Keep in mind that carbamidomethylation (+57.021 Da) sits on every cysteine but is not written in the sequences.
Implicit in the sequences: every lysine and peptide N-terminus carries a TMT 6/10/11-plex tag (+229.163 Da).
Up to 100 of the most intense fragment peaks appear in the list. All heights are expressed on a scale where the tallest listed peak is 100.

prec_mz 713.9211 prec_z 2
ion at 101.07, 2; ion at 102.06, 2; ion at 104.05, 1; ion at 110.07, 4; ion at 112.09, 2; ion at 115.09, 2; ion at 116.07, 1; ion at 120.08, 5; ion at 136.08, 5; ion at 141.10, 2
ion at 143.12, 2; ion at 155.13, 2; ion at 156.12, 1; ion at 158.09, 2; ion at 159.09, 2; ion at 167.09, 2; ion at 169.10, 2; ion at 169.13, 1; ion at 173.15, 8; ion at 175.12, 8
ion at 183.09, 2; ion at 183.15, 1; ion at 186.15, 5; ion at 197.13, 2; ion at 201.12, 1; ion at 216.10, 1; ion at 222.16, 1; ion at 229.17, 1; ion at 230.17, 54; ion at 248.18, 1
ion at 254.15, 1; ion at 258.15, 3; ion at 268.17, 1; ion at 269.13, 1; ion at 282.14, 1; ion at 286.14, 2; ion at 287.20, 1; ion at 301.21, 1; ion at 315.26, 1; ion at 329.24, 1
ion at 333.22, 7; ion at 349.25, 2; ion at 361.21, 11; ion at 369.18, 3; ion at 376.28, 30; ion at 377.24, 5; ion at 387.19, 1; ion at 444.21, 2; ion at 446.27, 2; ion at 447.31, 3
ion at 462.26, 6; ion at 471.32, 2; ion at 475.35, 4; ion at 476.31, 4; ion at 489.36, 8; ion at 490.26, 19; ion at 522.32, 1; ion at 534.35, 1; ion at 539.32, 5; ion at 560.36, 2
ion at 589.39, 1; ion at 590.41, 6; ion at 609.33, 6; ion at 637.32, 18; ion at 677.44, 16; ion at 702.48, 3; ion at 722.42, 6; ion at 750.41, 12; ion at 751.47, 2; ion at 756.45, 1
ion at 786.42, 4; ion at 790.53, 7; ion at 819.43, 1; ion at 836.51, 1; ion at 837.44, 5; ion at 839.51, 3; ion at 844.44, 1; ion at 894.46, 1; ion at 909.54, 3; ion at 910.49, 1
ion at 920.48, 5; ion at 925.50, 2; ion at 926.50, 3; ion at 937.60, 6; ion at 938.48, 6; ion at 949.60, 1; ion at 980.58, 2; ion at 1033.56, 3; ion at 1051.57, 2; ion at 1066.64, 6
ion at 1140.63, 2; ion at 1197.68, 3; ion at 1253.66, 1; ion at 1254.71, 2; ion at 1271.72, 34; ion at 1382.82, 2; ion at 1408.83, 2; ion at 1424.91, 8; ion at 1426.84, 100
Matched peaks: 1426.84 precursor, 230.17 cleaved tag, 376.28 y1, 490.26 b2, 637.32 b3, 677.44 y4, 750.41 b4, 361.21 b1, 489.36 y2, 333.22 a1, 790.53 y5, 1066.64 y7, 722.42 a4, 590.41 y3, 937.60 y6, 462.26 a2, 938.48 b6, 609.33 a3, 837.44 b5, 120.08 immonium F, 920.48 b6-H2O, 1033.56 b7-H2O, 1051.57 b7, 102.06 immonium E, 819.43 b5-H2O, 910.49 a6, 104.05 immonium M
Candidates:
1. MEFISTIK - uncertain, 50%
2. MEFLSTIK - uncertain, 50%
The I/L forms fit the peaks equally well.

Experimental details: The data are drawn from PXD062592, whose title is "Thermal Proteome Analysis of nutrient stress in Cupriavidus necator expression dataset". The sample was sourced from Cupriavidus necator H16. Experimental condition: strain: H16; material: cells. Peptides were produced with trypsin as the protease. The mass spectrometer was Q Exactive. Peaks come from MaxQuant's processed lists, in which most multiply charged fragments are given as 1+.